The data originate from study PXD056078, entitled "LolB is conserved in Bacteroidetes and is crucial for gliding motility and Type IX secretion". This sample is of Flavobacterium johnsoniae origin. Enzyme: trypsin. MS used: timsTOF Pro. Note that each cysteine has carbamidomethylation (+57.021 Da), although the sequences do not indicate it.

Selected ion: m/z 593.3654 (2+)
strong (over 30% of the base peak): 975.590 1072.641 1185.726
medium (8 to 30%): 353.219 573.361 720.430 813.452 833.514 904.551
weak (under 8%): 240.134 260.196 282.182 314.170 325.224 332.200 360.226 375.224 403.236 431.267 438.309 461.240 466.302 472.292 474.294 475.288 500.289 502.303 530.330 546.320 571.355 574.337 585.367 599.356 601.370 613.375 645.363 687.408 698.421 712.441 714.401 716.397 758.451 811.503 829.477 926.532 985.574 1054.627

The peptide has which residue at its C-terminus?
Lysine (K)

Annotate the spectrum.
260.196  y2+
375.224  y3+
474.294  y4+
573.361  y5+
720.430  y6+
833.514  y7+
904.551  y8+
975.590  y9+
1072.641  y10+
282.182  b3+
353.219  b4+
466.302  b5+
613.375  b6+
712.441  b7+
811.503  b8+
926.532  b9+
1054.627  y10-H2O+
325.224  a4+
438.309  a5+
1185.726  p+
240.134  int(PAA)
314.170  int(VVD)
332.200  int(ALF)
360.226  int(LFV)
403.236  int(AALF)
431.267  int(ALFV)
461.240  int(FVVD)
500.289  int(PAALF)
599.356  int(PAALFV)

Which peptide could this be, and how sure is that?
LPAALFVVDIK (confident)